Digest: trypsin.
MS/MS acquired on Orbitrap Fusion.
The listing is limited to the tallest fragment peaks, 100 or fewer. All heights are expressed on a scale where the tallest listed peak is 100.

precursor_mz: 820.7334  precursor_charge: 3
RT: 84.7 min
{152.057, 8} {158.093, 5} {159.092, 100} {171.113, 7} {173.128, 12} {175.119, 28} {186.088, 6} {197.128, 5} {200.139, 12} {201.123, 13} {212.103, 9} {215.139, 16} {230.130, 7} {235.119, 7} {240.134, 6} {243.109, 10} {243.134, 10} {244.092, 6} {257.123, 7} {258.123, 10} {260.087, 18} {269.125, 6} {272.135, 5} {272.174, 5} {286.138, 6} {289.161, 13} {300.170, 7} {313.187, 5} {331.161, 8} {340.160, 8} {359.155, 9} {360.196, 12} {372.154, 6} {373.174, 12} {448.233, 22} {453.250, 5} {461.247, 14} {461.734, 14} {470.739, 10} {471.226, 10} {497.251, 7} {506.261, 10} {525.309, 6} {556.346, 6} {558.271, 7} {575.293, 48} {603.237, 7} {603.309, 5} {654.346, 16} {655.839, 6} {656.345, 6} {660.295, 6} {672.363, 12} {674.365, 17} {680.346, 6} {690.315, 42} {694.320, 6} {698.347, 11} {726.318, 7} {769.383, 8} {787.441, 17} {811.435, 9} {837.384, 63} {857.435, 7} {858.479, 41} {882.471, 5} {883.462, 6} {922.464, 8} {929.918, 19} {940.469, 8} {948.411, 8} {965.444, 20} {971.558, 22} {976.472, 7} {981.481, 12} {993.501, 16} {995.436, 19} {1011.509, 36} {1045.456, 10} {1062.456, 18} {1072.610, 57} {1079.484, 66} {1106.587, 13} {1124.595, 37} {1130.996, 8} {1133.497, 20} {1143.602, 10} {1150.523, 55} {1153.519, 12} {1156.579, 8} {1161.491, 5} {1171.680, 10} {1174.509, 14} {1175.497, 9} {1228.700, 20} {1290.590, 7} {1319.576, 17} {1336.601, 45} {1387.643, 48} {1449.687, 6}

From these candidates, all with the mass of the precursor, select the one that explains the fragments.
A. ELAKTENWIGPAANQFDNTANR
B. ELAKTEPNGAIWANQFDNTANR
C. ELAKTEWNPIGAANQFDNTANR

Option: B; peptide: ELAKTEPNGAIWANQFDNTANR. The counts of b and y ions that match are 13 for A, 19 for B and 13 for C.

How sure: 99%
What each peak is:
imm. W	159.092
y9	1079.484
y7	837.384
y10	1150.523
y5	575.293
y11	1336.601
y6	690.315
b11	1124.595
b10	1011.509
y1	175.119
y10-17	1133.497
y8	965.444
y9-17	1062.456
y11-17	1319.576
a2	215.139
b10-18	993.501
b6-18	654.346
y4	461.247
b9-18^2	461.734
y2	289.161
b11-18	1106.587
internal AK	200.139
y3	360.196
b10^2	506.261
internal WA	258.123
internal NQ	243.109
b9^2	470.739
b2	243.134
internal PN	212.103
b9	940.469
internal PNGA	340.160
b9-18	922.464
y8-17	948.411
internal WA-28	230.130
b10-18^2	497.251
internal IW	300.170
internal PNG	269.125
internal AN	186.088
b12^2 iso1	656.345
y11-17^2	660.295
b12^2	655.839
y12	1449.687
y2-17	272.135
y1-17	158.093
internal IW-28	272.174
Likely interfering peptide: VADQGVTIAIANSGGLR, charge 2, m/z 821.45; its peaks: b2 171.113, b3 286.138, y8 787.441, y9 858.479, y10 971.558, y11 1072.610, y12 1171.680, y13 1228.700